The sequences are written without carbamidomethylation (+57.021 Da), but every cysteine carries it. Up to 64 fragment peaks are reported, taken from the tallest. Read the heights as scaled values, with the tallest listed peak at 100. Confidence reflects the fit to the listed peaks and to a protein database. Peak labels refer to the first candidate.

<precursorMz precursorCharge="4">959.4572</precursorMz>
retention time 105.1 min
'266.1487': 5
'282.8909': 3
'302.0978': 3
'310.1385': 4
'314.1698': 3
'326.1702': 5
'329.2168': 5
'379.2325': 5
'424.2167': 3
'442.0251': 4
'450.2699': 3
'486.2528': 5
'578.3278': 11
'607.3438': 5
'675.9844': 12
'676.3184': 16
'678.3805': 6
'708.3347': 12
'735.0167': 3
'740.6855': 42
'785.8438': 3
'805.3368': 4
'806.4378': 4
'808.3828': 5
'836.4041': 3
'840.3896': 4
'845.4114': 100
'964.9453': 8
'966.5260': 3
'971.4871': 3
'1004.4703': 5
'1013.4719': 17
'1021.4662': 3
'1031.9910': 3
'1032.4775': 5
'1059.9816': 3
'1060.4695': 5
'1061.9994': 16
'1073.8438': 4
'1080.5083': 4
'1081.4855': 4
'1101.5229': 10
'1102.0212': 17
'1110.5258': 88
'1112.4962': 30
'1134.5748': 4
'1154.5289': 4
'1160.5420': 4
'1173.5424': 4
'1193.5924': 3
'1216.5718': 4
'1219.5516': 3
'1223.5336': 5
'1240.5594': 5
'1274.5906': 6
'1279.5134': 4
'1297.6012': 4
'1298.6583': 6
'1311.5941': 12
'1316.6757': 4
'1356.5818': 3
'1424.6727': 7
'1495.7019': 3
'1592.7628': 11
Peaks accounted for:
ion	m/z
DAD internal	302.0978
PDP internal	310.1385
ALE internal	314.1698
DLP internal	326.1702
y5^2+	329.2168
b5	486.2528
y17^3+	675.9844
y17^3+ M+1	676.3184
y18^3+	708.3347
y19^3+	740.6855
y13^2+	808.3828
y16^2+	964.9453
b10-H2O	971.4871
y17-H2O^2+	1004.4703
y17^2+	1013.4719
y18^2+	1061.9994
y19-H2O^2+	1101.5229
y19-NH3^2+	1102.0212
y19^2+	1110.5258
y21^2+	1216.5718
Sequences that fit: {"ATALEMGTTIDADLPDPPPPSEPEEESEEERGLRR": 0.60}
Neutral mass: 3833.800 Da

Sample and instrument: Organism of origin: Sparus aurata. Proteolysis: trypsin. These spectra were measured on Q Exactive.